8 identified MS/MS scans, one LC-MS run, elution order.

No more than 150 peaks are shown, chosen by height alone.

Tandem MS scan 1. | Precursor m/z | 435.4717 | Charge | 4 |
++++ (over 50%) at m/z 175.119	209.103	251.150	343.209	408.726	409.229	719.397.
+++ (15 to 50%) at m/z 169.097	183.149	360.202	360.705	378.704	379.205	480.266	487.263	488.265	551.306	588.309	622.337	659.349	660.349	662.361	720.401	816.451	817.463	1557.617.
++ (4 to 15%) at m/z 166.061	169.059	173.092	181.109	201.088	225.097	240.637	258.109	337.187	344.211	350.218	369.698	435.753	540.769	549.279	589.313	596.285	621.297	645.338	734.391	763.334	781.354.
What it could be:
#1 AAEGEAAHSVPPAAHPAR (90%)
Chemical formula: C74H115N25O24
Precursor error: +1.7 ppm
Explained intensity: 61%
From protein: Probable lipase (PA1615, Q9I3A7)
Residues the ladder does not order: A1-E3, G4-V10, P16-A17
Ions assigned: internal PA = 169.097 | internal AE-CO = 173.092 | y1+ = 175.119 | internal AH-CO = 181.109 | internal AE = 201.088 | internal AH = 209.103 | internal HS = 225.097 | y4++ = 240.637 | internal AEG = 258.109 | internal PPAA = 337.187 | y3+ = 343.209 | y3+ isotope = 344.211 | y7++ = 360.202 | y7++ isotope = 360.705 | y8++ = 408.726 | y8++ isotope = 409.229 | y4+ = 480.266 | y5+ = 551.306 | b14-H2O++ = 621.297 | y6+ = 622.337 | y7+ = 719.397 | y7+ isotope = 720.401 | y15++ = 734.391 | y8+ = 816.451

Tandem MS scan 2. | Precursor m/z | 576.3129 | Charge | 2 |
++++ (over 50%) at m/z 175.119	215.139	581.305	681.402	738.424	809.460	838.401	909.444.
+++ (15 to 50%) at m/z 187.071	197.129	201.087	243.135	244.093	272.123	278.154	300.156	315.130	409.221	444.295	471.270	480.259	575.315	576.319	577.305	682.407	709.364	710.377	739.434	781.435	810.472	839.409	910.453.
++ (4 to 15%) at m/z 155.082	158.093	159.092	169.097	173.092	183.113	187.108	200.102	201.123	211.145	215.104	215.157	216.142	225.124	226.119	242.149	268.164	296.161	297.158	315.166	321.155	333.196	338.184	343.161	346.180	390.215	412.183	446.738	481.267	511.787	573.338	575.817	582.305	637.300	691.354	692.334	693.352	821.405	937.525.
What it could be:
#1 VDGAAGPLPAGAR (99%)
Chemical formula: C49H82N16O16
Precursor error: +1.5 ppm
Explained intensity: 33%
From protein: Fatty acid hydroxylase domain-containing protein (PA2122, Q9I1Z3)
Residues the ladder does not order: V1-D2, P7-L8, P9-A12
Ions assigned: y1-NH3+ = 158.093 | y1+ = 175.119 | a2+ = 187.108 | internal GAA = 200.102 | b2+ = 215.104 | internal AGP = 226.119 | internal DGA = 244.093 | internal GPL = 268.164 | b3+ = 272.123 | internal DGAA = 315.130 | a4+ = 315.166 | b4+ = 343.161 | y5+ = 471.270 | y7+ = 681.402 | y7+ isotope = 682.407 | y8+ = 738.424 | y8+ isotope = 739.434 | y9+ = 809.460 | y11+ = 937.525
Likely co-fragmented peptide: ELAEQTAAYR, charge 2, m/z 576.29; its peaks: b2+ = 243.135 | y2+ = 338.184 | y3+ = 409.221 | y4+ = 480.259 | y5+ = 581.305 | y6+ = 709.364 | y7+ = 838.401 | y8+ = 909.444

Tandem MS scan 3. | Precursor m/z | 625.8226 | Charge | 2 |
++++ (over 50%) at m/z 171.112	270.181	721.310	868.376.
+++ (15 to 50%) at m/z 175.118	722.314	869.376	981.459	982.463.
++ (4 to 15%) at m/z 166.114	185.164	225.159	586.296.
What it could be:
#1 VAVLFGGSSEER (90%)
Chemical formula: C54H87N15O19
Precursor error: +0.3 ppm
Explained intensity: 93%
From protein: D-alanine--D-alanine ligase A (ddlA, Q9HWI0)
Residues the ladder does not order: V1-A2, G6-E11
Ions assigned: b2+ = 171.112 | y1+ = 175.118 | b3+ = 270.181 | y7+ = 721.310 | y7+ isotope = 722.314 | y8+ = 868.376 | y8+ isotope = 869.376 | y9+ = 981.459 | y9+ isotope = 982.463

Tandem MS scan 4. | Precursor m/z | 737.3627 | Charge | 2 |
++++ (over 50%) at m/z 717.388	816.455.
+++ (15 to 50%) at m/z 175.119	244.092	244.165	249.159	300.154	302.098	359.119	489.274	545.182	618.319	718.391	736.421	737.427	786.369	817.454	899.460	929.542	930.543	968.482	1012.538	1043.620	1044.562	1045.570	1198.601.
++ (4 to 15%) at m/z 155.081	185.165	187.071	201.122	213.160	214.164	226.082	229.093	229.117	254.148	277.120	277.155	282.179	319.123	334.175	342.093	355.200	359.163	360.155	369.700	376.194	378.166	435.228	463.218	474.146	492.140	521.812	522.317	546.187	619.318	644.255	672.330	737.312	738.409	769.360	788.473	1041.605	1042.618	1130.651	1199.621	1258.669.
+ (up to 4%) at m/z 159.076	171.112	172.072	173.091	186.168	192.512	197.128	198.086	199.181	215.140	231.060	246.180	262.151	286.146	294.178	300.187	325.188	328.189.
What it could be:
#1 ADDQDIVVELNSR (99%)
Chemical formula: C60H100N18O25
Precursor error: +0.1 ppm
Explained intensity: 54%
From protein: NADH-quinone oxidoreductase subunit C/D (nuoC, Q9I0J9)
Residues the ladder does not order: A1-D2
Ions assigned: a2+ = 159.076 | y1+ = 175.119 | internal IV-CO = 185.165 | b2+ = 187.071 | internal DI-CO = 201.122 | internal IV = 213.160 | internal DI = 229.117 | internal DD = 231.060 | internal DQ = 244.092 | y2+ = 262.151 | b3+ = 302.098 | internal DDQ = 359.119 | y3-NH3+ = 359.163 | y3+ = 376.194 | internal DDQD = 474.146 | y4+ = 489.274 | b5+ = 545.182 | b5+ isotope = 546.187 | y5+ = 618.319 | y5+ isotope = 619.318 | y6+ = 717.388 | y6+ isotope = 718.391 | y7+ = 816.455 | y7+ isotope = 817.454 | y8+ = 929.542 | y8+ isotope = 930.543 | y9+ = 1044.562 | y9+ isotope = 1045.570
Likely co-fragmented peptide: YLGELLNNGQEPK, charge 2, m/z 737.88; its peaks: y2+ = 244.165 | b2+ = 277.155 | b3+ = 334.175 | b4+ = 463.218 | y6+ = 672.330 | y7+ = 786.369 | y8+ = 899.460 | y9+ = 1012.538 | y11+ = 1198.601

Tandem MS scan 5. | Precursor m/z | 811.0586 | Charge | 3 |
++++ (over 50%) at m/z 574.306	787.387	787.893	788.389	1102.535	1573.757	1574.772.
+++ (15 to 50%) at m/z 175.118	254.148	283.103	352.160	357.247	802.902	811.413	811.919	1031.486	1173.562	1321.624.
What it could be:
#1 EGNATATNVPGVFAAGDVADHVYR (90%)
Chemical formula: C105H159N31O36
Precursor error: -1.0 ppm
Explained intensity: 81%
From protein: Thioredoxin reductase (trxB2, Q9I592)
Residues the ladder does not order: E1-V9, P10-F13, G16-D20, H21-Y23
Ions assigned: y1+ = 175.118 | internal VPG = 254.148 | b3-H2O+ = 283.103 | internal DHV = 352.160 | y4+ = 574.306 | y15++ = 787.387 | y15++ isotope = 787.893 | y15++ 2nd isotope = 788.389 | y9+ = 1031.486 | y10+ = 1102.535 | y11+ = 1173.562 | y15+ = 1573.757 | y15+ isotope = 1574.772

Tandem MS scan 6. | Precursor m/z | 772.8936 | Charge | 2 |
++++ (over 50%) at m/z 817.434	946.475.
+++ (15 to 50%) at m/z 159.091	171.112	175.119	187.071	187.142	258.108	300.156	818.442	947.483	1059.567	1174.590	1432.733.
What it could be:
#1 LGEADLETLADELR (99%)
Chemical formula: C65H109N17O26
Precursor error: -0.2 ppm
Explained intensity: 86%
From protein: 1-deoxy-D-xylulose-5-phosphate synthase (dxs, Q9KGU7)
Residues the ladder does not order: L1-G2, T8-L13
Ions assigned: b2+ = 171.112 | y1+ = 175.119 | internal GE = 187.071 | internal GEA = 258.108 | b3+ = 300.156 | y7+ = 817.434 | y7+ isotope = 818.442 | y8+ = 946.475 | y8+ isotope = 947.483 | y9+ = 1059.567 | y10+ = 1174.590

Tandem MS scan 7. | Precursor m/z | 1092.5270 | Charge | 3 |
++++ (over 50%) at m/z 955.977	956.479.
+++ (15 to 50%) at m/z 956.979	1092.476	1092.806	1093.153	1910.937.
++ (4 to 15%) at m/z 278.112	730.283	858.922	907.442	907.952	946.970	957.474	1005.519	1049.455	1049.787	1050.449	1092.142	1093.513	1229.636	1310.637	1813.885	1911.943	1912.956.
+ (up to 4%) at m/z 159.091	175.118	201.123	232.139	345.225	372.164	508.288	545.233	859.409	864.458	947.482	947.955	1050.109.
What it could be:
#1 WGQNAFDNFSVVPPGTGIC[Carbamidomethyl]HQVNLEYLGR (90%)
Chemical formula: C147H215N41O43S
Precursor error: -0.8 ppm
Explained intensity: 63%
From protein: Aconitate hydratase A (acnA, Q9I3F5)
Residues the ladder does not order: W1-Q3, N4-V11, G15-V22, N23-E25
Ions assigned: imm W = 159.091 | y1+ = 175.118 | y2+ = 232.139 | y3+ = 345.225 | b3+ = 372.164 | y4+ = 508.288 | y15++ = 858.922 | y7+ = 864.458 | y16++ = 907.442 | y17-H2O++ = 946.970 | y17++ = 955.977 | y17++ isotope = 956.479 | y17++ 2nd isotope = 956.979 | y17++ 3rd isotope = 957.474 | y18++ = 1005.519 | y16+ = 1813.885 | y17+ = 1910.937 | y17+ isotope = 1911.943 | y17+ 2nd isotope = 1912.956

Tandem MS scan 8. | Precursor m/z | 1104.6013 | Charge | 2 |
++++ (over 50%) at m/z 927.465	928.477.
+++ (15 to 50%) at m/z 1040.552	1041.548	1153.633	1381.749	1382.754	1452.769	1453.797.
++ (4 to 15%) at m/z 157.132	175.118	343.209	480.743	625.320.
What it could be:
#1 LLDEATLADILLPENMIAPR (90%)
Chemical formula: C98H166N24O31S
Precursor error: +0.4 ppm
Explained intensity: 74%
From protein: Aspartate ammonia-lyase (aspA, Q9HTD7)
Residues the ladder does not order: L1-L7, D9-I10, P13-I17, A18-P19
Ions assigned: y1+ = 175.118 | y3+ = 343.209 | b6-H2O+ = 625.320 | y8+ = 927.465 | y9+ = 1040.552 | y9+ isotope = 1041.548 | y10+ = 1153.633 | y12+ = 1381.749 | y12+ isotope = 1382.754 | y13+ = 1452.769

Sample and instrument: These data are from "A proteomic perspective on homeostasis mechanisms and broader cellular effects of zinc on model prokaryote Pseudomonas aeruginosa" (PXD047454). Organism of origin: Pseudomonas aeruginosa PAO1. Experimental condition: material: cells; medium: M9 minimal medium; time: 16 h (mid-log phase). Proteolysis: trypsin. Recorded on Q Exactive.